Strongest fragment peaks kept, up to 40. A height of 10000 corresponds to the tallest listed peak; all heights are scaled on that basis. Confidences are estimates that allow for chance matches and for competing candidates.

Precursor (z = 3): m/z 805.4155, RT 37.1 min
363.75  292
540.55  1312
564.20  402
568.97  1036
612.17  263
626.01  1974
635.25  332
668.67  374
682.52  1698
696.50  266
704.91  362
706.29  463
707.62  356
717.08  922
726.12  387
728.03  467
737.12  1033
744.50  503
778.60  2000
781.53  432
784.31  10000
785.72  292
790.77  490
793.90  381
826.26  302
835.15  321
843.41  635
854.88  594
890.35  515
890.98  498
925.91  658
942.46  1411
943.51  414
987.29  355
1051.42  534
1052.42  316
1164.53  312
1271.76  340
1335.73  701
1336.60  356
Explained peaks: 564.20 y4; 635.25 y5 +A; 706.29 y6 +A; 835.15 y7 +E; 1051.42 y9 +SE; 1164.53 y10 +L; 737.12 y13^2 +HGN; 744.50 b6; 843.41 b7 +V; 942.46 b8 +V; 540.55 b9^2 +H; 568.97 b10^2 +G; 626.01 b11^2 +N; 682.52 b12^2 +L; 726.12 b13^2 +S; 854.88 b15^2 +EE; 890.35 b16^2 +A; 925.91 b17^2 +A; 717.08 b13-H2O^2; 781.53 b14-H2O^2; 943.51 b8 13C; 1052.42 y9 13C
Suggested sequence: (+229.16)-AGVSISVVHGNLSEEAANQM(+15.99)R (high, 99%)
Modifications: a TMT 6/10/11-plex tag on the N-terminus and oxidation on M20
Molecular formula: C97[13C]4H169N30[15N]O35S
Monoisotopic mass: 2413.2223 Da
Error: +1.0 ppm
Share of listed intensity explained: 47%
Bonds covered: 12 of 20
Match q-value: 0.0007
Protein match: Oxygen-dependent coproporphyrinogen-III oxidase, mitochondrial (Cpox, P36552)
Location: 192-212
Taxon: Mus musculus
Stretches of unproven order: A1-S6, N18-R21

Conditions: Organisms in this study: Homo sapiens and Mus musculus. Conditions of this sample: material: sorted blood reticulocytes; method: TMT multiplexed, SPS-MS3 with FAIMS; fraction: BPRP fraction 04. Peptides were generated by digestion with trypsin. Which fragmentation method? CID. MS2 resolution: low (0.5 m/z tolerance).